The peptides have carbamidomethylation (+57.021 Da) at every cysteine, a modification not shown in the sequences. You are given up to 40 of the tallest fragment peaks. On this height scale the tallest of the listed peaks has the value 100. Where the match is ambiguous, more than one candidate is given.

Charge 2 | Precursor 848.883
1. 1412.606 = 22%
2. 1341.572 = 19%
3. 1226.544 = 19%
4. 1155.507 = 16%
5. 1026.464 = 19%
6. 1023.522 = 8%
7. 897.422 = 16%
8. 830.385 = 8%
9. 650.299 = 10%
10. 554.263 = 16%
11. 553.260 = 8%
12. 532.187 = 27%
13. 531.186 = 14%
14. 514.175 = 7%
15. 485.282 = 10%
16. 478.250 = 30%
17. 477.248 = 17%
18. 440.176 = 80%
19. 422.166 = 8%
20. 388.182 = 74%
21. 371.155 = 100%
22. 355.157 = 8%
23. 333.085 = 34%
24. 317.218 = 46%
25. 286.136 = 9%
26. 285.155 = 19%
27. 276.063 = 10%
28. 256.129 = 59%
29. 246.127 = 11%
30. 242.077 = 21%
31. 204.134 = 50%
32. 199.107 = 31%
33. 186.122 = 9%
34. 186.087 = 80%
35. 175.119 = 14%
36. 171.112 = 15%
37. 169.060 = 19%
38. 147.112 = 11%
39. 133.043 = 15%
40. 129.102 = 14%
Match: GQVADAEECYNTALR (very strong)
Chemical formula: C69H109N21O27S
Explained intensity: 26%
Bond coverage: 8 of 14
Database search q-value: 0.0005
Stretches of unproven order: G1-Q2, C9-L14
Annotation: {"imm C(cam)": 133.043, "b2-NH3": 169.060, "y1": 175.119, "b2": 186.087, "b3": 285.155, "y7": 897.422, "y8": 1026.464, "y9": 1155.507, "y10": 1226.544, "y11": 1341.572, "y12": 1412.606}

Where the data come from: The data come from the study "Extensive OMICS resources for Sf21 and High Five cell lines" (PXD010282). Organisms in this study: Spodoptera frugiperda and Trichoplusia ni. The digesting enzyme was trypsin. Multiply charged fragments may be listed at their singly charged m/z, since the data were charge-deconvoluted.